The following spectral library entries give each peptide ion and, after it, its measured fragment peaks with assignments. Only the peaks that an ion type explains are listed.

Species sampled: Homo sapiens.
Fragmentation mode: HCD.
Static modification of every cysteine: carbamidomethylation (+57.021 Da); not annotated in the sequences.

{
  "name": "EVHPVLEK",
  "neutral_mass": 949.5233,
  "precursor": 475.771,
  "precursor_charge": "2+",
  "mz_values": [110.072, 129.103, 130.087, 147.114, 169.135, 197.130, 201.125, 215.139, 229.120, 235.121, 237.135, 243.136, 258.147, 276.158, 310.213, 348.169, 352.710, 361.716, 366.178, 389.242, 439.259, 488.311, 544.291, 567.358, 585.364, 657.373, 704.412],
  "intensity_values": [96, 45, 39, 41, 18, 29, 31, 4, 8, 8, 3, 5, 17, 17, 23, 86, 4, 8, 24, 38, 27, 16, 29, 8, 100, 13, 21],
  "ann": ["immonium H", "y(1)-H2O", "y(1)-NH3", "y(1)", "internal PV-CO", "internal PV", "a(2)", "internal LE-CO", "b(2)", "internal HP", "internal VH", "internal LE", "y(2)-H2O", "y(2)", "internal PVL", "b(3)-H2O", "y(6)-H2O++", "y(6)++", "b(3)", "y(3)", "internal PVLE", "y(4)", "b(5)-H2O", "y(5)-H2O", "y(5)", "b(6)-H2O", "y(6)-H2O"]
}
Est. probability: 0.99

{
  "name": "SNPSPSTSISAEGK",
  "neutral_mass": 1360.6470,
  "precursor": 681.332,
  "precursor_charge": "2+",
  "mz_values": [102.056, 129.102, 130.086, 147.113, 157.097, 167.080, 174.087, 185.056, 185.092, 202.082, 204.135, 212.105, 282.107, 369.141, 386.167, 396.189, 479.747, 488.751, 491.245, 532.267, 571.787, 580.793, 604.329, 691.359, 792.408, 879.439, 976.493, 1063.523, 1160.574],
  "intensity_values": [4, 25, 9, 13, 41, 7, 5, 11, 74, 56, 17, 4, 16, 20, 10, 4, 4, 79, 16, 4, 4, 48, 4, 12, 11, 15, 100, 16, 21],
  "ann": ["immonium E", "y(1)-H2O", "y(1)-NH3", "y(1)", "internal PS-CO", "internal PS-H2O", "a(2)", "b(2)-NH3", "internal PS", "b(2)", "y(2)", "internal NP", "b(3)-NH3", "b(4)-NH3", "b(4)", "internal NPSP", "y(10)-H2O++", "y(10)++", "y(5)", "y(11)++", "y(12)-H2O++", "y(12)++", "y(6)", "y(7)", "y(8)", "y(9)", "y(10)", "y(11)", "y(12)"]
}
Est. probability: 0.99